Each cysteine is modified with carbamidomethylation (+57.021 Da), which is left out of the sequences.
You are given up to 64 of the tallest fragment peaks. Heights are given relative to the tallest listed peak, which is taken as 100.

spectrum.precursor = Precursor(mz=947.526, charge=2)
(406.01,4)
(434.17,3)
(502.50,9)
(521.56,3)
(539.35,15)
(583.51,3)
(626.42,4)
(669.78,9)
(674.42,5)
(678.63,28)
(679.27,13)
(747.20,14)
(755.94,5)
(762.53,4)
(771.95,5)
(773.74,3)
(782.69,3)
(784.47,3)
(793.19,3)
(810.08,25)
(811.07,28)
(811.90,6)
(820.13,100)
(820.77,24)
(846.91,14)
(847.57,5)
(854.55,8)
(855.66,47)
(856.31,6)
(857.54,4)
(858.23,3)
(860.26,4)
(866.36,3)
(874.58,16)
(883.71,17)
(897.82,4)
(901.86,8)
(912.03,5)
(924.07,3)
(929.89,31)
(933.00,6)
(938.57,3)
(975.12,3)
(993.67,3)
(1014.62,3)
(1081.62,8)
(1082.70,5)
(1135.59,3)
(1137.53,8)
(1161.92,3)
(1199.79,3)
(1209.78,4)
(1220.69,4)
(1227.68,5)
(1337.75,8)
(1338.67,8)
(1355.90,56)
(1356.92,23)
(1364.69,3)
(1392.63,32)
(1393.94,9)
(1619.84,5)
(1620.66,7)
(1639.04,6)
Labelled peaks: 820.13 [y(15)++] | 1355.90 [y(12)+] | 855.66 [y(16)++] | 1392.63 [b(14)+] | 678.63 [y(12)++] | 1356.92 [y(12)+ iso1] | 883.71 [y(8)-H2O+] | 874.58 [b(17)++] | 539.35 [b(6)+] | 669.78 [y(12)-H2O++] | 502.50 [y(4)+] | 1337.75 [y(12)-H2O+] | 1338.67 [y(12)-H2O+ iso1] | 901.86 [y(8)+] | 1639.04 [y(15)+] | 674.42 [y(6)+] | 1619.84 [b(16)+] | 1220.69 [b(12)+] | 938.57 [prec-H2O++] | 1161.92 [y(10)+] | 773.74 [y(7)+] | 993.67 [b(10)+] | 1014.62 [y(9)+]
Proposed peptide: SPAPGEPPFIKVGDKVQK
Posterior probability: 0.99
Close rivals: none in contention
Intensity explained: 58%
Bonds covered: 11 of 17
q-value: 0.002
Measured neutral mass: 1893.037 Da
Order not fixed by the main ion series: S1-P2, P4-E6, G13-D14, K15-V16

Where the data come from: Derived from Arabidopsis thaliana. Leaf proteins extracted in Tris buffer, Strep-Tactin XT affinity purification, biotin elution, SDS-PAGE whole-lane in-gel trypsin digestion; nanoLC C18 60 min gradient, Q Exactive HF data-dependent MS/MS, Proteome Discoverer Sequest HT. Recorded for this sample: material: leaf; time: 6 weeks after germination; medium: soil, short-day; extract: Strep-Tactin XT affinity pull-down eluate. Proteins were proteolysed with trypsin. MS instrument: Q Exactive HF | fragmentation: CID. Fragments were measured at unit resolution, so match them within 0.5 m/z.